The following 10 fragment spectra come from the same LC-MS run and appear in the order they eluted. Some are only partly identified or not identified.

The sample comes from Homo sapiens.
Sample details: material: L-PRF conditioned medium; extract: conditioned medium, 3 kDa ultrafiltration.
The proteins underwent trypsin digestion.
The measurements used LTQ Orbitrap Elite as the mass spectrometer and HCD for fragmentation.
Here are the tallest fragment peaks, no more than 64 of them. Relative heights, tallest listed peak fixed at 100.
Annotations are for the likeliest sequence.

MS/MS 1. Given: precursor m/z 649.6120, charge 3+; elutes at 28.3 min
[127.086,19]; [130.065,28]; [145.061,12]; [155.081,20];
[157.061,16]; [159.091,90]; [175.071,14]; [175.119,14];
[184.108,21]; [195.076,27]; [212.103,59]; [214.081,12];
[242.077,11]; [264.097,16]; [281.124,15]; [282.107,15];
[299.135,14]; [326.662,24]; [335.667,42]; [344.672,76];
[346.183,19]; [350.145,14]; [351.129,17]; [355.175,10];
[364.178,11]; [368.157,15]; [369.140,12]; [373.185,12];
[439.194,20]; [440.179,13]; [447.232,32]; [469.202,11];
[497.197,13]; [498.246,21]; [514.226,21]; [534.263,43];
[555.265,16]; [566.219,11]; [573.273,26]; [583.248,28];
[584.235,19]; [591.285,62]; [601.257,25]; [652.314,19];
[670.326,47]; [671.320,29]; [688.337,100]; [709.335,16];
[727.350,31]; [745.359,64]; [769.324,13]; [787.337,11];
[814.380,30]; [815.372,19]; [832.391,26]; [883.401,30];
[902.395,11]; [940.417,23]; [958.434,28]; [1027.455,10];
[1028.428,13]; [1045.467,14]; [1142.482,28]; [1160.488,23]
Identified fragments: {"127.086": "internal-GP-CO", "145.061": "internal-GS", "155.081": "internal-GP", "157.061": "internal-SS-H2O", "159.091": "imm(W)", "175.071": "internal-SS", "175.119": "y1", "184.108": "a2", "195.076": "b2-NH3", "212.103": "b2", "242.077": "internal-N(-17.03)SG", "281.124": "b3-H2O", "282.107": "b3-NH3", "299.135": "b3", "335.667": "y7-H2O++", "344.672": "y7++", "346.183": "y3", "364.178": "y8-H2O++", "368.157": "b4-H2O", "369.140": "b4-NH3", "373.185": "y8++", "439.194": "b5-H2O", "440.179": "b5-NH3", "447.232": "y4", "497.197": "b6-NH3", "514.226": "b6", "534.263": "y5", "573.273": "y6-H2O", "583.248": "b7-H2O", "584.235": "b7-NH3", "591.285": "y6", "601.257": "b7", "670.326": "y7-H2O", "688.337": "y7", "727.350": "y8-H2O", "745.359": "y8", "769.324": "b8-H2O", "787.337": "b8", "814.380": "y9-H2O", "815.372": "y9-NH3", "832.391": "y9", "902.395": "y10-NH3", "958.434": "y11-H2O", "1045.467": "y12-H2O", "1142.482": "y13-H2O", "1160.488": "y13"}
Plausible peptides: {"NPSSAGSWN(-17.03)SGSSGPGSTGNR": "favoured, 70%"}

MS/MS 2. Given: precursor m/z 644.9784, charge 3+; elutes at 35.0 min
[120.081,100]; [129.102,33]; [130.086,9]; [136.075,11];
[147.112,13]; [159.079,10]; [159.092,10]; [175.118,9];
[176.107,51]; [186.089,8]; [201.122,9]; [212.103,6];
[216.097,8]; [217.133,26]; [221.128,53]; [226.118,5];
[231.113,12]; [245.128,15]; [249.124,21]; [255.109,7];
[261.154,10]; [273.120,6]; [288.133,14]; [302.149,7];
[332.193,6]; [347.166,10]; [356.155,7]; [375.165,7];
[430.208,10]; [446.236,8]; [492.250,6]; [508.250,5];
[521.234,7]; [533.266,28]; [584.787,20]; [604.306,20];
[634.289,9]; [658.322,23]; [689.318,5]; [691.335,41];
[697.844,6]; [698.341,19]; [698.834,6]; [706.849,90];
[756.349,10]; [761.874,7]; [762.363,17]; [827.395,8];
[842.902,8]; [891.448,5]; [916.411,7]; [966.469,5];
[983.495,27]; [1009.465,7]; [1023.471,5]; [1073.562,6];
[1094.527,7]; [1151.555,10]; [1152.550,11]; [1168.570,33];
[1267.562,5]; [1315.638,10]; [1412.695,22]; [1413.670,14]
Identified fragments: {"120.081": "imm(F)", "129.102": "y1-H2O", "130.086": "y1-NH3", "147.112": "y1", "216.097": "internal-SQ", "217.133": "internal-PF-CO", "221.128": "a2", "226.118": "internal-QP", "231.113": "b2-H2O", "245.128": "internal-PF", "249.124": "b2", "255.109": "internal-GSQ-H2O", "261.154": "y2", "273.120": "internal-GSQ", "288.133": "b3-H2O", "302.149": "internal-PFG", "332.193": "y3", "375.165": "b4-H2O", "430.208": "internal-QPFG", "492.250": "y9++", "521.234": "b5", "584.787": "y11++", "658.322": "y12++", "697.844": "y13-H2O++", "698.341": "y13-NH3++", "706.849": "y13++", "761.874": "y14-H2O++", "762.363": "y14-NH3++", "827.395": "y7", "842.902": "y16++", "966.469": "y9-NH3", "983.495": "y9", "1094.527": "y10-NH3", "1151.555": "y11-NH3", "1152.550": "y11-NH3 13C", "1168.570": "y11", "1315.638": "y12", "1412.695": "y13"}
Plausible peptides: {"FTGSQPFGQGVEH(+57.02)ATANK": "uncertain, 60%", "FTGSQPFGQGVE(+57.02)HATANK": "outside chance, 15%"}
The doubt is over which residue is modified.

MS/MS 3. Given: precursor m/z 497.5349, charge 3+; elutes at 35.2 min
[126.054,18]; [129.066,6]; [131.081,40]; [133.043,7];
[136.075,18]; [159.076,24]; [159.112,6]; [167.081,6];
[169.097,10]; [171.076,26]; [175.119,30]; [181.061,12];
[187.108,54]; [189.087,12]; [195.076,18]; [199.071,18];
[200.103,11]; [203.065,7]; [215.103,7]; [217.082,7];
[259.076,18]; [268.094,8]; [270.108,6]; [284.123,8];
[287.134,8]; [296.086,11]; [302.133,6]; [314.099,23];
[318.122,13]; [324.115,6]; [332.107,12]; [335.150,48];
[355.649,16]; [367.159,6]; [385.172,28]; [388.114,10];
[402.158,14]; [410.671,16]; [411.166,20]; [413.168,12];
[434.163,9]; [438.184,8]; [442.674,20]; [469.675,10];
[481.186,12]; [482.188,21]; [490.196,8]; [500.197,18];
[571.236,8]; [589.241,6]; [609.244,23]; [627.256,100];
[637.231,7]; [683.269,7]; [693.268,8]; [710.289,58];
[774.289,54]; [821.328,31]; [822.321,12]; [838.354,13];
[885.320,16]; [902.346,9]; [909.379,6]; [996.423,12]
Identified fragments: {"131.081": "internal-SA-CO", "133.043": "imm(C(cam))", "136.075": "imm(Y)", "159.076": "internal-SA", "159.112": "internal-VS-CO", "169.097": "internal-VS-H2O", "175.119": "y1", "187.108": "internal-VS", "189.087": "a2", "199.071": "b2-H2O", "200.103": "internal-AQ", "203.065": "internal-SD", "215.103": "internal-DV", "217.082": "b2", "284.123": "internal-SDV-H2O", "287.134": "internal-SAQ", "302.133": "internal-SDV", "314.099": "b3-H2O", "318.122": "y2-NH3", "332.107": "b3", "335.150": "y2", "413.168": "b4-H2O", "442.674": "y6-H2O++", "481.186": "y3-NH3", "500.197": "b5-H2O", "571.236": "b6-H2O", "589.241": "b6", "609.244": "y4-H2O", "627.256": "y4", "710.289": "y5-CH4SO", "774.289": "y5", "838.354": "y6-CH4SO", "885.320": "y6-NH3", "902.346": "y6", "996.423": "y8-CH4SO"}
Plausible peptides: {"ESDVSAQM(+15.99)EYC(+57.02)R": "secure, 99%"}
Chemical formula: C58H91N17O25S2 | Mass error: +1.0 ppm | From protein: Fibrinogen beta chain (FGB, P02675) | Taxon: Homo sapiens

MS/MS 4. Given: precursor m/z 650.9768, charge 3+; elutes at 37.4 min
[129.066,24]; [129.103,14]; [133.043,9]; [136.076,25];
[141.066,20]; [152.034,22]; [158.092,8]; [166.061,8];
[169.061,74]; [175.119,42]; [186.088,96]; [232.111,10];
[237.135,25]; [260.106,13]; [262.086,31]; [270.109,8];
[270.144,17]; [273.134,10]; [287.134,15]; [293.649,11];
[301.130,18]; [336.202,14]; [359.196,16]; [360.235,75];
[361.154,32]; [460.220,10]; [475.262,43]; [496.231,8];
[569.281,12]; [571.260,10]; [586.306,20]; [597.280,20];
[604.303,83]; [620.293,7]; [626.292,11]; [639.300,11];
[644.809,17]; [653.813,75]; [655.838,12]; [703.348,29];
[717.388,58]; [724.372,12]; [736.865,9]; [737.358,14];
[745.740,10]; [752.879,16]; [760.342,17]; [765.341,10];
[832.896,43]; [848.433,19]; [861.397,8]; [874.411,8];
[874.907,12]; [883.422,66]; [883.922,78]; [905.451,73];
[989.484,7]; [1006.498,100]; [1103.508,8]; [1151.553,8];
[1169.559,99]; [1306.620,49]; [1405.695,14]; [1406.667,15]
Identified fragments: {"129.103": "y1-H2O", "133.043": "imm(C(cam))", "136.076": "imm(Y)", "158.092": "a2", "169.061": "b2-NH3", "186.088": "b2", "237.135": "internal-VH", "262.086": "internal-TC(+57.02)", "270.109": "b3-NH3", "287.134": "b3", "293.649": "y5-H2O++", "301.130": "internal-HY", "359.196": "y6++", "361.154": "internal-TC(+57.02)V", "475.262": "y4", "604.303": "y5", "644.809": "y11-H2O++", "653.813": "y11++", "703.348": "y12++", "717.388": "y6", "752.879": "y13++", "765.341": "b7-NH3", "832.896": "y14++", "848.433": "y7", "874.411": "y15-H2O++", "874.907": "y15-NH3++", "883.422": "y15++", "883.922": "y15++ 13C", "905.451": "y8", "989.484": "y9-NH3", "1006.498": "y9", "1103.508": "b10", "1151.553": "y10-H2O", "1169.559": "y10", "1306.620": "y11", "1405.695": "y12"}
Plausible peptides: {"GQTC(+57.02)VVHYTGMLEDGK(+27.99)K": "probable, 90%"}
Chemical formula: C82H131N23O28S2 | Mass error: +5.7 ppm | From protein: Peptidyl-prolyl cis-trans isomerase FKBP1A (FKBP1A, P62942) | Taxon: Homo sapiens

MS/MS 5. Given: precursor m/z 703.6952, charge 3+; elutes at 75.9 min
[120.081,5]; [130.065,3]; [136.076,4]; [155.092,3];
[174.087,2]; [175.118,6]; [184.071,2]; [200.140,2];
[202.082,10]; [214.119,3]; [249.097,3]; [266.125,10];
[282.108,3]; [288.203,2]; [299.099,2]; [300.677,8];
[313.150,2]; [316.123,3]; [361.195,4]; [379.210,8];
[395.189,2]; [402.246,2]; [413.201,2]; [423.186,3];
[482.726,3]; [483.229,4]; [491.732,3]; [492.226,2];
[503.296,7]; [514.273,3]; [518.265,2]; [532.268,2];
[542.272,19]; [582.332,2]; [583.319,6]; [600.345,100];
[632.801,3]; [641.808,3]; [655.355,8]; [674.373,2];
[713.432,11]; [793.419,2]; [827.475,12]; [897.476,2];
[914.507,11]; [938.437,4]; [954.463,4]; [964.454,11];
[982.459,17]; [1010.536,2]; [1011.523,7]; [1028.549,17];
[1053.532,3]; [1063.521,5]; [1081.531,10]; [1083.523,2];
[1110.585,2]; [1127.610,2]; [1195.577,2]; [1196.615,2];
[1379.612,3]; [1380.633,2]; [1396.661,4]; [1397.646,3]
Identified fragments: {"136.076": "imm(Y)", "174.087": "internal-NS-CO", "175.118": "y1", "184.071": "internal-NS-H2O", "202.082": "internal-NS", "214.119": "internal-VN", "249.097": "b2-NH3", "266.125": "b2", "288.203": "y2", "300.677": "y5++", "313.150": "internal-PTN", "316.123": "internal-NSN", "361.195": "b3-H2O", "379.210": "b3", "402.246": "y3", "482.726": "b8-H2O++", "483.229": "b8-H2O++ 13C", "491.732": "b8++", "503.296": "y4", "514.273": "a4", "532.268": "b9-H2O++", "542.272": "b4", "582.332": "y5-H2O", "583.319": "y5-NH3", "600.345": "y5", "632.801": "b11-H2O++", "641.808": "b11++", "655.355": "b5", "713.432": "y6", "827.475": "y7", "897.476": "y8-NH3", "914.507": "y8", "954.463": "a8", "964.454": "b8-H2O", "982.459": "b8", "1010.536": "y9-H2O", "1011.523": "y9-NH3", "1028.549": "y9", "1053.532": "a9", "1063.521": "b9-H2O", "1081.531": "b9", "1110.585": "y10-NH3", "1127.610": "y10", "1195.577": "b10", "1379.612": "b12-NH3", "1396.661": "b12"}
Plausible peptides: {"HQLYIDET(-18.01)VNSNIPTNLR": "uncertain, 40%", "HQLYID(-18.01)ETVNSNIPTNLR": "outside chance, 30%", "HQLYIDE(-18.01)TVNSNIPTNLR": "outside chance, 15%"}
The doubt is over which residue is modified.
From protein: Fibrinogen beta chain (FGB, P02675) | Taxon: Homo sapiens

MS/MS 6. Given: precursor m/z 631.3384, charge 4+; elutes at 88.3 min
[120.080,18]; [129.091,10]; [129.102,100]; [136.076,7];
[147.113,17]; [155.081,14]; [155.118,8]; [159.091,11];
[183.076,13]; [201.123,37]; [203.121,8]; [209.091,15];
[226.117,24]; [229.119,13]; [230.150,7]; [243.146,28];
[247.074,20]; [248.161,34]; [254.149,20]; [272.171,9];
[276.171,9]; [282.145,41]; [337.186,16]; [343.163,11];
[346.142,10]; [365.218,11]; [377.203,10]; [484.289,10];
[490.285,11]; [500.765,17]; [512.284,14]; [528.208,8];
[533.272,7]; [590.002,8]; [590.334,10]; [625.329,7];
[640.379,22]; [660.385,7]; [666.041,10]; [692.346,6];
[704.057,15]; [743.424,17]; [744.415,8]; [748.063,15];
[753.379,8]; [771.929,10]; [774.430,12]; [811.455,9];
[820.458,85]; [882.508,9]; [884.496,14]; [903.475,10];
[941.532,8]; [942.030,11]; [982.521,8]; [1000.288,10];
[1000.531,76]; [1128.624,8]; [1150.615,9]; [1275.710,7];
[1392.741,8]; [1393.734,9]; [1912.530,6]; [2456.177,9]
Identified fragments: {"120.080": "imm(F)", "129.102": "y1-H2O", "147.113": "y1", "155.081": "a2", "183.076": "b2", "201.123": "internal-DI-CO", "229.119": "internal-DI", "230.150": "y2-H2O", "243.146": "internal-NK", "247.074": "internal-MD", "248.161": "y2", "254.149": "a3", "276.171": "internal-FK", "282.145": "b3", "343.163": "internal-DIN", "346.142": "internal-VMD", "365.218": "internal-PGPL", "377.203": "y3", "490.285": "y4", "500.765": "y9++", "512.284": "internal-PGPLF", "528.208": "b5", "590.002": "y16+++", "590.334": "y16+++ 13C", "640.379": "internal-PGPLFK", "660.385": "y6", "704.057": "y19+++", "743.424": "y13++", "771.929": "y14++", "774.430": "y7", "811.455": "y15-H2O++", "820.458": "y15++", "884.496": "y16++", "903.475": "y8", "941.532": "y17++", "942.030": "y17++ 13C", "982.521": "y9-H2O", "1000.531": "y9", "1128.624": "y10", "1275.710": "y11"}
Plausible peptides: {"(-18.01)-EAVMDINKPGPLFKPENGLLETK": "favoured, 70%"}

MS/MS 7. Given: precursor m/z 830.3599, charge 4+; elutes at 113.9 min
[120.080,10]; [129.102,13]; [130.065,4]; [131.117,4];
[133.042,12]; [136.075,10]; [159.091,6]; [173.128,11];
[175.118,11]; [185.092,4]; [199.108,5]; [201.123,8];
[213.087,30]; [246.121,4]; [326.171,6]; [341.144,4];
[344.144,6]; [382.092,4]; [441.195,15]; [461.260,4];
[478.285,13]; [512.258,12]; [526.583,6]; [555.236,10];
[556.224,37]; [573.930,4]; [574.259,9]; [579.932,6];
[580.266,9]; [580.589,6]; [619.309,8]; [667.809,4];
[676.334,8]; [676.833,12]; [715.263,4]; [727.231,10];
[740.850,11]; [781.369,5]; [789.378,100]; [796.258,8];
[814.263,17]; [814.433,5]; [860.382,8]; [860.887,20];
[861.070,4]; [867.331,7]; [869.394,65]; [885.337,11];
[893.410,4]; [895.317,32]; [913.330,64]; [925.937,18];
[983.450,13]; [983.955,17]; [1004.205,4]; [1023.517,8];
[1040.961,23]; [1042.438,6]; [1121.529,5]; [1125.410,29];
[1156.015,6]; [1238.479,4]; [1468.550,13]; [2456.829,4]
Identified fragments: {"120.080": "imm(F)", "133.042": "imm(C(cam))", "173.128": "internal-IS-CO", "175.118": "y1", "185.092": "internal-PD-CO", "201.123": "internal-IS", "213.087": "internal-PD", "326.171": "internal-PDI", "341.144": "internal-PEN", "344.144": "internal-DID", "441.195": "internal-PDID", "461.260": "y3-NH3", "478.285": "y3", "512.258": "y8++", "526.583": "y13+++", "555.236": "internal-PENVD", "556.224": "internal-PDIDD", "579.932": "y14+++", "580.266": "y14+++ 13C", "619.309": "y10++", "676.334": "y11++", "676.833": "y11++ 13C", "727.231": "b6", "740.850": "y12++", "789.378": "y13++", "796.258": "b7-H2O", "814.263": "b7", "860.382": "y14-H2O++", "860.887": "y14-NH3++", "869.394": "y14++", "885.337": "a8", "893.410": "y7-NH3", "895.317": "b8-H2O", "913.330": "b8", "925.937": "y15++", "983.450": "y16++", "983.955": "y16++ 13C", "1023.517": "y8", "1040.961": "y17++", "1121.529": "y9-NH3", "1125.410": "b10", "1238.479": "b11", "1468.550": "b13"}
Plausible peptides: {"D(-18.01)DFDHDSVPDIDDIC(+57.02)PENVDISETDFRR": "outside chance, 20%", "DD(-18.01)FDHDSVPDIDDIC(+57.02)PENVDISETDFRR": "outside chance, 20%", "DDFD(-18.01)HDSVPDIDDIC(+57.02)PENVDISETDFRR": "outside chance, 20%", "DDFDHD(-18.01)SVPDIDDIC(+57.02)PENVDISETDFRR": "outside chance, 20%"}
The doubt is over which residue is modified.
From protein: Thrombospondin-1 (THBS1, P07996) | Taxon: Homo sapiens

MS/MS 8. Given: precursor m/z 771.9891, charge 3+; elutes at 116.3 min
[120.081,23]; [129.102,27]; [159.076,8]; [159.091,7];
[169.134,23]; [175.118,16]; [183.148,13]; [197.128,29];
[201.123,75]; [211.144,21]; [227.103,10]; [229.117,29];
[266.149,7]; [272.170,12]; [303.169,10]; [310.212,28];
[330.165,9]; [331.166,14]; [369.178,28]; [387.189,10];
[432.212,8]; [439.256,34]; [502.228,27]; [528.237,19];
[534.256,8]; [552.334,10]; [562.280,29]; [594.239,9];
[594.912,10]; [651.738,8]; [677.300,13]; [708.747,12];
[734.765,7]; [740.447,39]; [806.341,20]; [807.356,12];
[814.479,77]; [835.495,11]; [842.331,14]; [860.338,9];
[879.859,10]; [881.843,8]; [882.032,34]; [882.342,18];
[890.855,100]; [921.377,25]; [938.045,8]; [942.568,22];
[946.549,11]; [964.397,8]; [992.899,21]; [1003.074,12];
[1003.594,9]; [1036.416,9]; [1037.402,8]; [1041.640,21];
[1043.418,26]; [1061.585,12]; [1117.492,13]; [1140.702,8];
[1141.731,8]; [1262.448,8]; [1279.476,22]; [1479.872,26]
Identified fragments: {"120.081": "imm(F)", "175.118": "y1", "201.123": "a2", "229.117": "b2", "330.165": "b3", "369.178": "b4-H2O", "387.189": "b4", "534.256": "b5", "562.280": "y4", "651.738": "y10++", "677.300": "y5", "708.747": "y11++", "806.341": "y6", "842.331": "y14++", "881.843": "y15-H2O++", "882.342": "y15-NH3++", "890.855": "y15++", "964.397": "y16++", "992.899": "y17++", "1043.418": "y18++"}
Plausible peptides: {"DLTGFPGPLNDQDNEDC(+57.02)INR + an aluminium ion in place of three protons (+23.958 Da) (site open)": "probable, 90%"}
From protein: Alpha-2-macroglobulin (A2M, P01023) | Taxon: Homo sapiens

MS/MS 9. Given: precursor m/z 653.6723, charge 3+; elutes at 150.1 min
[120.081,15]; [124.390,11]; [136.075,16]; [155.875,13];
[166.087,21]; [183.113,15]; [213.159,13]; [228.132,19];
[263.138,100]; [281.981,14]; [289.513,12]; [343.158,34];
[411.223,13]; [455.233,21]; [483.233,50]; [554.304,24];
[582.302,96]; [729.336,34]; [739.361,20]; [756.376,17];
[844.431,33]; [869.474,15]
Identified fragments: {"120.081": "imm(F)", "166.087": "y1", "213.159": "internal-VL", "228.132": "b2", "263.138": "y2", "343.158": "b3", "483.233": "internal-PTFH", "582.302": "internal-PTFHV", "739.361": "b7-NH3", "756.376": "b7", "844.431": "y7", "869.474": "b8"}
Plausible peptides: {"LNDLNSVLVM(+15.99)PTFHVPF": "probable, 90%"}
Chemical formula: C91H139N21O25S | Mass error: -1.1 ppm | From protein: Apolipoprotein B-100 (APOB, P04114) | Taxon: Homo sapiens

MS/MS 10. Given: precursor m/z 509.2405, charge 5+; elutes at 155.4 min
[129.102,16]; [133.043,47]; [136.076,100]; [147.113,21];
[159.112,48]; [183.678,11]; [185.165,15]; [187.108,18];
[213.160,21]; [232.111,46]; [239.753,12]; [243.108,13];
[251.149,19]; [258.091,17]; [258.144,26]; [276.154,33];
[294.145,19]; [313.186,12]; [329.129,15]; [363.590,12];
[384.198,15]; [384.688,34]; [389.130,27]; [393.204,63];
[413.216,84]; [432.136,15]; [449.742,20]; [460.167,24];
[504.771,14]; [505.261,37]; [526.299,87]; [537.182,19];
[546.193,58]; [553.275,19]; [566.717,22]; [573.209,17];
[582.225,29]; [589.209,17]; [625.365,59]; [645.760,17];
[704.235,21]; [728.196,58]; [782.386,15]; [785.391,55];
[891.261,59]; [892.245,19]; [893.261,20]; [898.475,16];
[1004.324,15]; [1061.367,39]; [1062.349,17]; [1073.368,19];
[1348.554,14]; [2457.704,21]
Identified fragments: {"129.102": "y1-H2O", "133.043": "imm(C(cam))", "136.076": "imm(Y)", "147.113": "y1", "159.112": "internal-SV-CO", "185.165": "internal-VL-CO", "187.108": "internal-SV", "213.160": "internal-VL", "243.108": "internal-NQ", "251.149": "internal-LH", "258.091": "internal-PC(+57.02)", "258.144": "y2-H2O", "276.154": "y2", "313.186": "y5++", "329.129": "internal-PC(+57.02)A", "384.198": "y6-H2O++", "384.688": "y6-NH3++", "389.130": "b3", "393.204": "y6++", "413.216": "y3", "449.742": "y7++", "460.167": "b4", "504.771": "y8-H2O++", "505.261": "y8-NH3++", "526.299": "y4", "589.209": "b5", "625.365": "y5", "728.196": "b6", "785.391": "y6", "891.261": "b7", "898.475": "y7", "1073.368": "b9-H2O"}
Plausible peptides: {"MPC(+57.02)AEDYLSVVLNQLC(+57.02)VLHEK + an aluminium ion in place of three protons (+23.958 Da) (site open)": "probable, 85%", "PMC(+57.02)AEDYLSVVLNQLC(+57.02)VLHEK plus an aluminium ion in place of three protons (+23.958 Da), site not determined": "outside chance, 5%"}
The peaks leave doubt about the order of one residue pair.
From protein: Albumin (ALB, P02768) | Taxon: Homo sapiens